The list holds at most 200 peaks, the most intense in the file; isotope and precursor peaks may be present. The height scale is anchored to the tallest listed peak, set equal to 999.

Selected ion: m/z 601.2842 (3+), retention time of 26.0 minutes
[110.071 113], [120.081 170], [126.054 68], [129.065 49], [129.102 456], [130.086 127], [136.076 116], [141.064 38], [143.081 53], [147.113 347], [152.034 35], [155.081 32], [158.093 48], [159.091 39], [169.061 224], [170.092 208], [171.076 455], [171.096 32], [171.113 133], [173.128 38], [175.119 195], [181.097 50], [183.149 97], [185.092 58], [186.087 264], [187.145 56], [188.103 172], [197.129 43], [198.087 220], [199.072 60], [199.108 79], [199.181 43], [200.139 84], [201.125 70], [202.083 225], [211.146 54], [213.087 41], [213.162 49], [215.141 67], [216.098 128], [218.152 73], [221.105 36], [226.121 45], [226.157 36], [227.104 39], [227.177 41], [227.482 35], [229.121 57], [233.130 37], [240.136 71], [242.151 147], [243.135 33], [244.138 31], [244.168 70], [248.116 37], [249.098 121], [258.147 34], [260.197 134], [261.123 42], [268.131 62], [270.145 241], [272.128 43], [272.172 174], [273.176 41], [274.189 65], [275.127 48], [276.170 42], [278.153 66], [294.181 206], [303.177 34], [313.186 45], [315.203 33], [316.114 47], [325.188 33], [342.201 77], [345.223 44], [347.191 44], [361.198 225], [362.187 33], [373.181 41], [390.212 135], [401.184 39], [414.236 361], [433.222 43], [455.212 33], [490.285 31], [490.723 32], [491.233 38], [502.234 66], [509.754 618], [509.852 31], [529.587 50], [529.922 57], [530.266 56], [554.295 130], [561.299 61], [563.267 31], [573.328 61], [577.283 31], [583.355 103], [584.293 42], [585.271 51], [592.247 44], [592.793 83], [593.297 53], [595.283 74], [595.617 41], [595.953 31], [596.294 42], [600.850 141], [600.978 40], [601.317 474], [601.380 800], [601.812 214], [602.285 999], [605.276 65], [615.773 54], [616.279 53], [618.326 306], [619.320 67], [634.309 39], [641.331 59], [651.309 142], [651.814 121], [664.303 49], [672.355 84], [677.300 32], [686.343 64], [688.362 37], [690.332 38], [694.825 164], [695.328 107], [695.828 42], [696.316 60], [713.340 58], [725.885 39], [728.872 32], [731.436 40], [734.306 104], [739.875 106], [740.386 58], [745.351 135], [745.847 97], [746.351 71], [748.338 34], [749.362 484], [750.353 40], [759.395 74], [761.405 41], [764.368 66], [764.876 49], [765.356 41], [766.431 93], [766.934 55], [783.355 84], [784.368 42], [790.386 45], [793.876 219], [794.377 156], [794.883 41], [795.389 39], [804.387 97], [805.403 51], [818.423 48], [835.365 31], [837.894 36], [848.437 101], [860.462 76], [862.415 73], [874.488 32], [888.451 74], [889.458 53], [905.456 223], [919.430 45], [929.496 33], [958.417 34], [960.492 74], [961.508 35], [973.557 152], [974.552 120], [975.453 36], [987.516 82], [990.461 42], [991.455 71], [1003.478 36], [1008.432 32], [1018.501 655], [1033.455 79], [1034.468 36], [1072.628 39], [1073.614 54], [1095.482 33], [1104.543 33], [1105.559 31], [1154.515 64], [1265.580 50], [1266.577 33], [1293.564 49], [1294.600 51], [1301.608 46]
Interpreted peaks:
120.08 imm. F
129.10 y(1)-H2O+
130.09 y(1)-NH3+
136.08 imm. Y
147.11 y(1)+
188.10 a(2)+
198.09 b(2)-H2O+
199.07 b(2)-NH3+
216.10 b(2)+
276.17 y(2)-H2O+
294.18 y(2)+
490.72 b(9)-H2O++
529.59 y(13)+++
529.92 y(13)+++ isotope
554.30 y(4)+
595.28 precursor-H2O+++
595.62 precursor-H2O+++ isotope
595.95 precursor-H2O+++ 2nd isotope
615.77 b(11)-H2O++
616.28 b(11)-H2O++ isotope
641.33 y(5)+
651.31 y(10)++
651.81 y(10)++ isotope
664.30 b(12)-H2O++
694.83 y(11)++
695.33 y(11)++ isotope
695.83 y(11)++ 2nd isotope
745.35 y(12)++
745.85 y(12)++ isotope
746.35 y(12)++ 2nd isotope
793.88 y(13)++
794.38 y(13)++ isotope
794.88 y(13)++ 2nd isotope
795.39 y(13)++ 3rd isotope
804.39 y(6)+
919.43 y(7)+
1301.61 y(10)+
Proposed sequence: QSPTSPERDYSPYFK
Conf.: 99%
Molecular formula: C81H116N20O27 | Error: -0.6 ppm | Share of listed intensity explained: 21% | Backbone bonds with an ion: 10 of 14 | Protein: KRT15 protein (KRT15, Q17QL7) | Location: 142-156

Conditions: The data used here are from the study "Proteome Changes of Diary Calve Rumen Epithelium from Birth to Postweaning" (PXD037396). Sample: Bos taurus. Sample conditions: strain: Holstein; material: rumen epithelium. Digested with trypsin. Acquired on Q Exactive HF with HCD.